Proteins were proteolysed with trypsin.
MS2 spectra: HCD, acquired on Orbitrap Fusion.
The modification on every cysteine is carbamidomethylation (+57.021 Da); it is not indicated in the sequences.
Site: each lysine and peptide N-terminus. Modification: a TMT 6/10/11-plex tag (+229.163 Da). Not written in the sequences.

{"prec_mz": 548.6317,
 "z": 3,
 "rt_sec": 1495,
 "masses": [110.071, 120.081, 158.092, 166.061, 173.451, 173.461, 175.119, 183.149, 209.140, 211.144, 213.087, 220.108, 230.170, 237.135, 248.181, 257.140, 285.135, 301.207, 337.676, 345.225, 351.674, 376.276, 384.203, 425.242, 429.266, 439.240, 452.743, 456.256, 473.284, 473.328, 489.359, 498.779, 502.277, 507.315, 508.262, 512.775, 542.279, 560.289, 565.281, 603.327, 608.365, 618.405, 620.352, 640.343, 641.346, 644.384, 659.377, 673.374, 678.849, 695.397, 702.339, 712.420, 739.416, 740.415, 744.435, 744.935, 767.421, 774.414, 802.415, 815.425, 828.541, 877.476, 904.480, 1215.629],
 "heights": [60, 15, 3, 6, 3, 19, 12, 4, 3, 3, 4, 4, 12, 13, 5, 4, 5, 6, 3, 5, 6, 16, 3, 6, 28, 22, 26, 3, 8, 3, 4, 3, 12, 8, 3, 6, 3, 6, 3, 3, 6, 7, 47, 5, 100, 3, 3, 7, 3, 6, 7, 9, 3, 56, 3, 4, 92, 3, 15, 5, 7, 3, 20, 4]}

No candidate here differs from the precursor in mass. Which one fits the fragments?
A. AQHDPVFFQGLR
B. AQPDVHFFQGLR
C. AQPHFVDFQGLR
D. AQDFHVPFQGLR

B; AQPDVHFFQGLR. How many b and y ions does each candidate match? 12 for A, 17 for B, 9 for C and 9 for D.

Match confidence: very high
Annotated peaks: b4 (641.346) | y6 (767.421) | immonium H (110.071) | b5 (740.415) | y5 (620.352) | b2 (429.266) | y7++ (452.743) | b6++ (439.240) | y7 (904.480) | immonium F (120.081) | internal VH (237.135) | tag ion (230.170) | y1 (175.119) | y8++ (502.277) | a5 (712.420) | y4 (473.284) | b1 (301.207) | b7++ (512.775) | internal HF (285.135) | y3 (345.225) | internal HF-CO (257.140) | internal PD (213.087) | y10 (1215.629) | y1-NH3 (158.092) | internal VHF (384.203) | b10++ (678.849) | b6 (877.476) | y4-NH3 (456.256) | internal VH-CO (209.140) | y5-NH3 (603.327)